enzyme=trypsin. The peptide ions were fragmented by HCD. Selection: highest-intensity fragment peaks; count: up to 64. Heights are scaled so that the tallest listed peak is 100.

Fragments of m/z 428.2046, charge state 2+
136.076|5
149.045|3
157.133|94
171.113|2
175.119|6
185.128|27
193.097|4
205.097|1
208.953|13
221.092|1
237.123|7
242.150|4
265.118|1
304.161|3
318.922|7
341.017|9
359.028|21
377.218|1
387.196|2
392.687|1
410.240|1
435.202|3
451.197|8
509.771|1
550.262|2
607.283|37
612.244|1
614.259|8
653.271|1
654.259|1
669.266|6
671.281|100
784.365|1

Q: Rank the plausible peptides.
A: ALGYM(ox)ER 0.99

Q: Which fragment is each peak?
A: 136.076 -> immonium Y; 157.133 -> a2; 171.113 -> internal-LG; 175.119 -> y1; 185.128 -> b2; 193.097 -> internal-GY-CO; 221.092 -> internal-GY; 242.150 -> b3; 304.161 -> y2; 387.196 -> y3-CH4SO; 392.687 -> y6²⁺; 451.197 -> y3; 550.262 -> y4-CH4SO; 607.283 -> y5-CH4SO; 614.259 -> y4; 653.271 -> y5-H2O; 654.259 -> y5-NH3; 671.281 -> y5; 784.365 -> y6

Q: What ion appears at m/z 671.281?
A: m/z 671.281 = y5; the last 5 residues (GYMER), charge 1+.

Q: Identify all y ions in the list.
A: y1, y2, y3, y4, y5 and y6.

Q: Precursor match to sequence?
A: By calculation the m/z is 428.2051, which means an error of -1.2 ppm.

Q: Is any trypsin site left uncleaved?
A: Count: 0.